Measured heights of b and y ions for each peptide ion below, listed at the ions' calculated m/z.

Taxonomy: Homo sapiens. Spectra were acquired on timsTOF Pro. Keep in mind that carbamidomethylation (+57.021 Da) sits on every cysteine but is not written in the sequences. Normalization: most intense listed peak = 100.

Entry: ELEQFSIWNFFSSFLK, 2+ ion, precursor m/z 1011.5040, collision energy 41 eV
243.134 : 96% "b2"
407.265 : 78% "y3"
494.297 : 100% "y4"
581.329 : 66% "y5"
647.304 : 75% "b5"
989.509 : 60% "y8"
1033.499 : 30% "b8"
1175.588 : 47% "y9"
1288.672 : 53% "y10"
1375.704 : 45% "y11"

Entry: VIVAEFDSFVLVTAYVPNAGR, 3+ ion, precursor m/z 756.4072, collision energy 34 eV
257.640 : 62% "y5++"
312.228 : 49% "b3"
512.308 : 32% "b5"
514.273 : 24% "y5"
613.342 : 32% "y6"
776.405 : 80% "y7"
847.442 : 24% "y8"
942.978 : 100% "y17++"
948.490 : 20% "y9"
1008.504 : 14% "b9"

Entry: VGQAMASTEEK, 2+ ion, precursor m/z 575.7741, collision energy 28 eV
276.155 : 70% "y2"
285.156 : 100% "b3"
356.193 : 91% "b4"
405.198 : 47% "y3"
487.233 : 20% "b5"
506.246 : 49% "y4"
558.270 : 82% "b6"
593.278 : 73% "y5"
645.302 : 16% "b7"
664.315 : 85% "y6"
795.355 : 63% "y7"
866.392 : 73% "y8"
875.393 : 38% "b9"
994.451 : 37% "y9"
1004.435 : 57% "b10"
1051.472 : 66% "y10"

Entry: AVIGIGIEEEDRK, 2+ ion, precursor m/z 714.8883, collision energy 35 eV
341.218 : 33% "b4"
418.241 : 52% "y3"
454.302 : 24% "b5"
511.324 : 35% "b6"
676.326 : 15% "y5"
805.369 : 100% "y6"
882.493 : 27% "b9"
918.453 : 38% "y7"
975.474 : 4% "y8"
1088.558 : 22% "y9"
1145.580 : 17% "y10"
1258.664 : 11% "y11"

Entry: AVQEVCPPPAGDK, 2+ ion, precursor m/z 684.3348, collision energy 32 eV
390.198 : 62% "y4"
527.282 : 70% "b5"
681.357 : 86% "y7"
687.313 : 100% "b6"
784.366 : 97% "b7"
841.387 : 94% "y8"

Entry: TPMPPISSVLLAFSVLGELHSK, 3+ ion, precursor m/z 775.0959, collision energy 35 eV
484.288 : 97% "y4"
558.806 : 63% "y10++"
613.330 : 100% "y5"
783.436 : 52% "y7"
949.043 : 9% "y18++"
969.536 : 63% "y9"

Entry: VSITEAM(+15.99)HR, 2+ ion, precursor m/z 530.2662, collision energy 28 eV
300.192 : 18% "b3"
312.178 : 27% "y2"
401.239 : 36% "b4"
459.213 : 27% "y3"
530.250 : 25% "y4"
530.282 : 14% "b5"
659.293 : 52% "y5"
760.341 : 100% "y6"
873.425 : 20% "y7"
885.413 : 6% "b8"
960.457 : 30% "y8"

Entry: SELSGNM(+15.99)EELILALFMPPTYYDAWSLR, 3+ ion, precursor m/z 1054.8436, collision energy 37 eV
375.235 : 63% "y3"
684.833 : 90% "y11++"
750.353 : 100% "y12++"
1174.553 : 13% "y9"
1368.658 : 13% "y11"